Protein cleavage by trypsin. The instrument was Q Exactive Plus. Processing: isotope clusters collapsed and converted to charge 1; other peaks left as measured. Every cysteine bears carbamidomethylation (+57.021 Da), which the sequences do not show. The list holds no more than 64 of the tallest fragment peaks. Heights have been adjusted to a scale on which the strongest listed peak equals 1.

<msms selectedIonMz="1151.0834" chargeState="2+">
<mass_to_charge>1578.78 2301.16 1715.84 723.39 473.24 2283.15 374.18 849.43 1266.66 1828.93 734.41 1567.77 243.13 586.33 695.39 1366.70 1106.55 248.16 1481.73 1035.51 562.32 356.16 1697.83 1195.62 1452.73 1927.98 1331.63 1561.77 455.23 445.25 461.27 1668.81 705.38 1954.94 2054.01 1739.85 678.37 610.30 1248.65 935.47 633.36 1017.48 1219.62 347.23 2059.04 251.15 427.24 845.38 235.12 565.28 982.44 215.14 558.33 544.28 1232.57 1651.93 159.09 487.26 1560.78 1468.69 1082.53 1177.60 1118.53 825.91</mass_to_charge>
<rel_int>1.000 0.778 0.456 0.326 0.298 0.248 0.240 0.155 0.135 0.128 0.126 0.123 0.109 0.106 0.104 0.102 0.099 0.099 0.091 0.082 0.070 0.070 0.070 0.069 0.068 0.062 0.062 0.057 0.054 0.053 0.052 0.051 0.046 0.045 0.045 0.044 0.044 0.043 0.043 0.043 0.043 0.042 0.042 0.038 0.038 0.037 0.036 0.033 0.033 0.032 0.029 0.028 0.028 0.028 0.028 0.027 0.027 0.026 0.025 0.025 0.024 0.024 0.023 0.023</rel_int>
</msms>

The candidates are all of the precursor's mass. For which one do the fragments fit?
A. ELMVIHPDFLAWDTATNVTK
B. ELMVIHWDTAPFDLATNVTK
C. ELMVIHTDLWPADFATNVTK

Pick A, ELMVIHPDFLAWDTATNVTK. Matches among the b and y ions: 32 for A, 19 for B and 19 for C.

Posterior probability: 0.99
Annotation:
159.09  imm W
215.14  a2
235.12  int HP
243.13  b2
248.16  y2
251.15  int IH
347.23  y3
356.16  b3-H2O
374.18  b3
445.25  a4
455.23  b4-H2O
461.27  y4
473.24  b4
544.28  int PDFLA
558.33  a5
562.32  y5
586.33  b5
633.36  y6
695.39  a6
705.38  b6-H2O
723.39  b6
734.41  y7
825.91  b14-H2O(2+)
849.43  y8
935.47  b8
1035.51  y9
1082.53  b9
1106.55  y10
1177.60  b10-H2O
1195.62  b10
1219.62  y11
1248.65  b11-H2O
1266.66  b11
1366.70  y12
1452.73  b12
1481.73  y13
1560.78  y14-H2O
1561.77  y14-NH3
1567.77  b13
1578.78  y14
1668.81  b14
1697.83  y15-H2O
1715.84  y15
1739.85  b15
1828.93  y16
1927.98  y17
1954.94  b17
2054.01  b18
2059.04  y18
2301.16  precursor